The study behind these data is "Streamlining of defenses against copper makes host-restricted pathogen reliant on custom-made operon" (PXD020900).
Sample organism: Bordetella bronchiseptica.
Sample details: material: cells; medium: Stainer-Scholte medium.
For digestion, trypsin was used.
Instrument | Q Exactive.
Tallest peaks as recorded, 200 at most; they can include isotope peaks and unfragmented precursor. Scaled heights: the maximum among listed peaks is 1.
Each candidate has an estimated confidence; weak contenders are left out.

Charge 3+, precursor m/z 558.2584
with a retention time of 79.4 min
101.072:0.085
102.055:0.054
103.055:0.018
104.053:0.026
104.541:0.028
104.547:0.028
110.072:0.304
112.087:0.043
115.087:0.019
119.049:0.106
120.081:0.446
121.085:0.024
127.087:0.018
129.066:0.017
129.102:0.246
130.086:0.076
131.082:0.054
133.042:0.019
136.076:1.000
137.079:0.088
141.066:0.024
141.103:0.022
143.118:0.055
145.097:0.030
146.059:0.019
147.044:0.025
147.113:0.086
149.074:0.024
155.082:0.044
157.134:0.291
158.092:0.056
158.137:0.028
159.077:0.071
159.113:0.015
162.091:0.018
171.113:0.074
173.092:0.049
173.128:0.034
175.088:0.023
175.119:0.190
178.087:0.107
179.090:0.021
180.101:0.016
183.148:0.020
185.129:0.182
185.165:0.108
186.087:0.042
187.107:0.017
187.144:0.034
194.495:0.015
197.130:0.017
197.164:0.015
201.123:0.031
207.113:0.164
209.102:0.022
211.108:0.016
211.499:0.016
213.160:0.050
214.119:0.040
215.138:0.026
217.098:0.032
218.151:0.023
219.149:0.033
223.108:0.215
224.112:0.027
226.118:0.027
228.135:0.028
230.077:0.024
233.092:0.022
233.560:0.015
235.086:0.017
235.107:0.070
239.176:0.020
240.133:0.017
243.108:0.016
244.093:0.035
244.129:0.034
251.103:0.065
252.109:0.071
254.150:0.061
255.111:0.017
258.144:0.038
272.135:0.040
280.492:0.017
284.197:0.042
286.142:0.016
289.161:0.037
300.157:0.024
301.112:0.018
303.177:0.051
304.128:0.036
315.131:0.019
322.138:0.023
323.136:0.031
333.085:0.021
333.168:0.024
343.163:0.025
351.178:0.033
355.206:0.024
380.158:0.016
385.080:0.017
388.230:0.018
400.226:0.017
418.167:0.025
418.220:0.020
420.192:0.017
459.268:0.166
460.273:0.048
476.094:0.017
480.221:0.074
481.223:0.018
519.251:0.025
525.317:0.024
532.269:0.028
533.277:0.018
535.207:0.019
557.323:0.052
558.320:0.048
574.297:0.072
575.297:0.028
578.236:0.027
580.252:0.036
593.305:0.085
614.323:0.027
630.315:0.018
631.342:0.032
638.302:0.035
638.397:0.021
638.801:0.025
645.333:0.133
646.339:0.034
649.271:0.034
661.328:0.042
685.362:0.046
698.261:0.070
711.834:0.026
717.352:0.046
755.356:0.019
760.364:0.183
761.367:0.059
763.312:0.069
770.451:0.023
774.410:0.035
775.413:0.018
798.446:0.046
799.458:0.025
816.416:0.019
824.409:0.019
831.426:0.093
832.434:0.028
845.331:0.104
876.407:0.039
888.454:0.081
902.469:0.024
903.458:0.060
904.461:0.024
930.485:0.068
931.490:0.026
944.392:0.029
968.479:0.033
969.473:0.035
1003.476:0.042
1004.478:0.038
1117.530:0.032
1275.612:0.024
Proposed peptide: YSFSANDKDADAVNR (0.99)
Molecular formula: C70H105N21O27
Calculated mass: 1671.7489 Da
Precursor mass error: +2.7 ppm
Share of listed intensity explained: 38%
Bonds covered: 13 of 14
Precursor neutral mass: 1671.753 Da
Cleavage: one end was not made by the enzyme
Order not shown by the fragments: S4-A5
Identified fragments: {"175.119": "y1", "289.161": "y2", "388.230": "y3", "459.268": "y4", "574.297": "y5", "645.333": "y6", "760.364": "y7", "888.454": "y8", "1003.476": "y9", "1117.530": "y10", "638.302": "y12 2+", "711.834": "y13 2+", "755.356": "y14 2+", "251.103": "b2", "158.092": "y1-NH3", "272.135": "y2-NH3", "233.092": "b2-H2O", "380.158": "b3-H2O", "223.108": "a2", "286.142": "internal DAV", "301.112": "internal AND", "304.128": "internal SFS-H2O", "322.138": "internal SFS", "112.087": "imm R-NH3", "120.081": "imm F", "136.076": "imm Y", "121.085": "imm F isotope", "137.079": "imm Y isotope", "224.112": "a2 isotope", "460.273": "y4 isotope", "575.297": "y5 isotope", "638.801": "y12 2+ isotope", "646.339": "y6 isotope", "761.367": "y7 isotope", "1004.478": "y9 isotope"}